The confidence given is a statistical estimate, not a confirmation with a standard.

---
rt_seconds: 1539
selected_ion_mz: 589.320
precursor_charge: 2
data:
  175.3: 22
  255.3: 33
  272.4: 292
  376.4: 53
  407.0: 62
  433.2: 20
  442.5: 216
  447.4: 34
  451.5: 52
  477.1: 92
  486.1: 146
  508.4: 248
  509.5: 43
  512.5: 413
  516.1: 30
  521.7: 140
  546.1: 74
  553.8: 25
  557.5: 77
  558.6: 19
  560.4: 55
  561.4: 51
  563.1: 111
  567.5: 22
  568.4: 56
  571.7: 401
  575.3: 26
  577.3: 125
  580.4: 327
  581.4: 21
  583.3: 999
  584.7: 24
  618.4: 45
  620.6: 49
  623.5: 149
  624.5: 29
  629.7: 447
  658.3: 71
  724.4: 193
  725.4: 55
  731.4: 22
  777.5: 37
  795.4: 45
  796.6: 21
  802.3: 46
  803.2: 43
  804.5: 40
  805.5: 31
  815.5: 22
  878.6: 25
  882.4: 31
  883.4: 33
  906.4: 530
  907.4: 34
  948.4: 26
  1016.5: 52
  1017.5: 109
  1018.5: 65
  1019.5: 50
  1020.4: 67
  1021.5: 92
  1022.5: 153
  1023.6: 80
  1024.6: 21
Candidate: (tmtpro)-AALGC(cam)EPR, 99%
Modifications: a TMTpro tag on the N-terminus and carbamidomethylation on C5
Calculated monoisotopic mass: 1176.6246 Da
Intensity explained: 21%
Bond coverage: 6 of 7
From protein: Ras association domain-containing protein 7 (RASSF7, Q02833)
Protein's organism: Homo sapiens
Labelled peaks: 175.3 [y1] | 272.4 [y2 or y4-H2O^2] | 376.4 [b1] | 447.4 [b2] | 560.4 [b3] | 580.4 [prec-H2O^2] | 618.4 [y5] | 731.4 [y6] | 777.5 [b5] | 802.3 [y7] | 906.4 [b6] | 907.4 [b6 13C]

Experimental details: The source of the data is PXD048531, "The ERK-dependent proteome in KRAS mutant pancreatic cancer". Origin (species): Homo sapiens. The peptides result from digestion with trypsin. Instrument: Orbitrap Fusion Lumos; fragmentation: CID. Fragments were measured at unit resolution, so match them within 0.5 m/z.